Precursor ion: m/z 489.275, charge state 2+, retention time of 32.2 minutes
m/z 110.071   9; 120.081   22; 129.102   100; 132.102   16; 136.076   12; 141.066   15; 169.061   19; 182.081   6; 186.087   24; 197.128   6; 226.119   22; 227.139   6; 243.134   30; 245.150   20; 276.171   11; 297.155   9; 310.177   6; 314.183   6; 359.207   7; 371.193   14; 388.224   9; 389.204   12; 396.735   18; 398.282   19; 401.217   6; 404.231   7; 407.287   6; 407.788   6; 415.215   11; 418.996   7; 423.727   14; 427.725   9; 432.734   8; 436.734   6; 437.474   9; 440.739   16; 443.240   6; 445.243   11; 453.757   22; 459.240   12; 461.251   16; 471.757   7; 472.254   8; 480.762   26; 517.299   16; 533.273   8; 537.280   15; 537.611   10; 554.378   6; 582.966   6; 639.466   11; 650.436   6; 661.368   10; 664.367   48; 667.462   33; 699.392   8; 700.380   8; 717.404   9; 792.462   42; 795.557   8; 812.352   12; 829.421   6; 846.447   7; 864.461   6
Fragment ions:
y1 132.102
y3 389.204
y4 517.299
y5 664.367
y6 792.462
y6²⁺ 396.735
y7²⁺ 453.757
b2 186.087
b3 314.183
b4 461.251
b6 717.404
b6²⁺ 359.207
b7 846.447
b7²⁺ 423.727
y2-H2O 243.134
y3-H2O 371.193
y6-NH3²⁺ 388.224
y7-NH3²⁺ 445.243
b2-NH3 169.061
b3-NH3 297.155
b4-H2O 443.240
b6-H2O 699.392
b6-NH3 700.380
b7-NH3 829.421
b7-NH3²⁺ 415.215
parent-NH3²⁺ 480.762
int(KF) 276.171
int(FKQ) 404.231
int(FKQE) 533.273
imm(F) 120.081
Matches: {"ANKFKQEL": 0.99}
Modified residues: none
Monoisotopic mass: 976.5342 Da
Intensity explained: 51%
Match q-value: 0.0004
Measured neutral mass: 976.535 Da

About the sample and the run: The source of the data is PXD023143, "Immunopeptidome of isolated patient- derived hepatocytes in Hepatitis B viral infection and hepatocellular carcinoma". This one is from Homo sapiens. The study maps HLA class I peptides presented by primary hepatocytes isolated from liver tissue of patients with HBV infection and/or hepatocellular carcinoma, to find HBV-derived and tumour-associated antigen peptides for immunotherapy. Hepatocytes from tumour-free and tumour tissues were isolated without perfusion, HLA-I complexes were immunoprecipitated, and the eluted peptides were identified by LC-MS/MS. Sample conditions: extract: HLA-I bound peptides (immunoprecipitation). Was there a digestion step? No, the peptides were measured without protease treatment. How were the spectra acquired? On Orbitrap Fusion Lumos, using HCD.